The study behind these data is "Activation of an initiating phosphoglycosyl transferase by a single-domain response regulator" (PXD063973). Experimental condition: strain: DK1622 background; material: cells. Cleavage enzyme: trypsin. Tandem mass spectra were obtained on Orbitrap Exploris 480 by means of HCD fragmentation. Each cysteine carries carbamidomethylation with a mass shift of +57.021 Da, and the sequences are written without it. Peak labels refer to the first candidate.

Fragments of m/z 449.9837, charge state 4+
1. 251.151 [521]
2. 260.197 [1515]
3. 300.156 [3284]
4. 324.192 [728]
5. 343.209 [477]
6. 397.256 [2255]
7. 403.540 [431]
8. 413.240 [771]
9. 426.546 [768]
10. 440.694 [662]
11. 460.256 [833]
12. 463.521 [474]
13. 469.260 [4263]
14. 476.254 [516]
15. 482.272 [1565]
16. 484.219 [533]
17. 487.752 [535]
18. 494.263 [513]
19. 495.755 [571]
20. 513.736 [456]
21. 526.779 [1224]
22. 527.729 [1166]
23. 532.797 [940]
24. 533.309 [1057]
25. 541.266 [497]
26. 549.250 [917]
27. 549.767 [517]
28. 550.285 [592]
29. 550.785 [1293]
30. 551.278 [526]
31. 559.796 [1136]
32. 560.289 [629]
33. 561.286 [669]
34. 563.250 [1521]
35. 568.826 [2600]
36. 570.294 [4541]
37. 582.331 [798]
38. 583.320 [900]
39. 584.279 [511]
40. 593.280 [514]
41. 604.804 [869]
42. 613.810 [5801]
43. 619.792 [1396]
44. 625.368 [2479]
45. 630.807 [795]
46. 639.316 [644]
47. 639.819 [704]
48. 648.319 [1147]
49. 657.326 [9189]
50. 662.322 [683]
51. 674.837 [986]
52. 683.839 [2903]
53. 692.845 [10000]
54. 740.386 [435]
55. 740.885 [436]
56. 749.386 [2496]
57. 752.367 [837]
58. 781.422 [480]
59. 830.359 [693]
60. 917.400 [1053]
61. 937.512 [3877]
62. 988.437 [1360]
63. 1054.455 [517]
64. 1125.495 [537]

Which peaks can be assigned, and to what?
y2	260.197
y3	397.256
y5	583.320
y7	781.422
y8^2	469.260
y9^2	526.779
y10^2	570.294
y11^2	613.810
y12^2	657.326
y13^2	692.845
y14^2	749.386
b3	300.156
b4	413.240
y8-H2O^2	460.256
y10-H2O^2	561.286
y11-H2O^2	604.804
y12-H2O^2	648.319
y13-H2O^2	683.839
y14-H2O^2	740.386
int HL	251.151
y14-H2O^2 13C	740.885

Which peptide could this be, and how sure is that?
AEVLASSSDRPTADHLK (0.99)

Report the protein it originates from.
Transcription termination factor Rho (rho, Q1D9H4), residues 375 to 391.

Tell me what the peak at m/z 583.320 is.
That peak, m/z 583.320, is y5: the last 5 residues (ADHLK), charge 1+.